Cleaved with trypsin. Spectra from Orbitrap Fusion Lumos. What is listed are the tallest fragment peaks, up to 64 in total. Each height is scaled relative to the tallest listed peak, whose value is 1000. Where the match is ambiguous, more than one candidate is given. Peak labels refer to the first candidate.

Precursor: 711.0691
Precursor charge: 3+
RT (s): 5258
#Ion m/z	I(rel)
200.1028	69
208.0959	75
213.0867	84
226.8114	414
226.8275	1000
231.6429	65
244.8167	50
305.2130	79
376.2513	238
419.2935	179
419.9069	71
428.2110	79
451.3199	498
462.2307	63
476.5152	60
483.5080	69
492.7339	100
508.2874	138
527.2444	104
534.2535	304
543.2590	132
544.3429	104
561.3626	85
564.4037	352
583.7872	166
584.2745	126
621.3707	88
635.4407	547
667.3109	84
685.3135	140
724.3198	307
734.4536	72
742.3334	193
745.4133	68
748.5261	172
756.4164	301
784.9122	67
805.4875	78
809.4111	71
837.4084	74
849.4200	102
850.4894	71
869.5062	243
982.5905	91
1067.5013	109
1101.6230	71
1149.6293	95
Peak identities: 451.3199: y1 +K(tmtpro) | 564.4037: y2 +L | 635.4407: y3 +A | 748.5261: y4 +I | 376.2513: b1 +(tmtpro)-A | 527.2444: b2 +C(triox) | 685.3135: b4 +GT | 742.3334: b5 +G | 724.3198: b5-18 | 837.4084: b6-18 | 1067.5013: b8-18 | 305.2130: whole tag
Likeliest peptide: (tmtpro)-AC(triox)GTGLETVAQIALK(tmtpro)
Estimated confidence: 0.90
Other candidates: none in contention
Molecular formula: C79[13C]14H161N19[15N]4O30S
Precursor mass error: +0.1 ppm
Share of listed intensity explained: 36%
Bond coverage: 8 of 14
From protein: Acetyl-CoA acyltransferase (Bd2070, Q6MLE2)
Position in protein: 93-107
Measured neutral mass: 2130.185 Da
Stretches of unproven order: G3-T4, L6-Q11